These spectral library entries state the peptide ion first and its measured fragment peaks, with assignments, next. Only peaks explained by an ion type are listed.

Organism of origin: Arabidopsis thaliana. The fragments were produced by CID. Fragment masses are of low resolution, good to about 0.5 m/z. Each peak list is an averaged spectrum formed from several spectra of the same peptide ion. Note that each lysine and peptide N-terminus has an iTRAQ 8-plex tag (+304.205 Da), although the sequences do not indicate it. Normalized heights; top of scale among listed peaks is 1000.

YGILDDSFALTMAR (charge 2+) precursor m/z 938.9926
468.19;261[b1] 478.26;146[y4]
525.19;246[b2] 610.39;150[a3]
638.47;267[b3] 751.57;129[b4]
866.57;599[b5] 896.50;1000[y8]
897.48;230[y8 M+1] 981.49;430[b6]
982.60;143[b6 M+1] 1011.47;785[y9]
1012.52;292[y9 M+1] 1126.54;284[y10]
1127.35;168[y10 M+1] 1215.48;186[b8]
1239.58;496[y11] 1240.71;268[y11 M+1]
1286.77;133[b9] 1399.86;95[b10]
1409.78;866[y13] 1410.72;361[y13 M+1]
Conf.: 0.99

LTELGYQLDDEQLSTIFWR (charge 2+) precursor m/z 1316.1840
418.39;147[b1] 501.42;93[b2-H2O]
508.37;295[y3] 620.50;81[a3]
648.40;270[b3] 722.47;172[y5]
761.58;318[b4] 809.52;376[y6]
810.55;108[y6 M+1] 818.50;252[b5]
819.60;67[b5 M+1] 922.63;121[y7]
981.71;151[b6] 1033.56;93[y8-NH3]
1050.68;186[y8] 1051.84;89[y8 M+1]
1179.57;984[y9] 1180.56;422[y9 M+1]
1222.84;257[b8] 1223.79;78[b8 M+1]
1294.72;1000[y10] 1295.74;648[y10 M+1]
1409.66;369[y11] 1410.82;98[y11 M+1]
1452.91;511[b10] 1453.73;241[b10 M+1]
1522.93;393[y12] 1523.92;100[y12 M+1]
1581.77;183[b11] 1632.87;107[y13-H2O]
1633.83;302[y13-NH3] 1634.67;208[y13-NH3 M+1]
1650.65;186[y13] 1709.84;117[b12]
1814.04;181[y14] 1814.84;145[y14 M+1]
1823.13;198[b13] 1870.80;562[y15]
1984.46;350[y16] 1985.48;89[y16 M+1]
Conf.: 0.99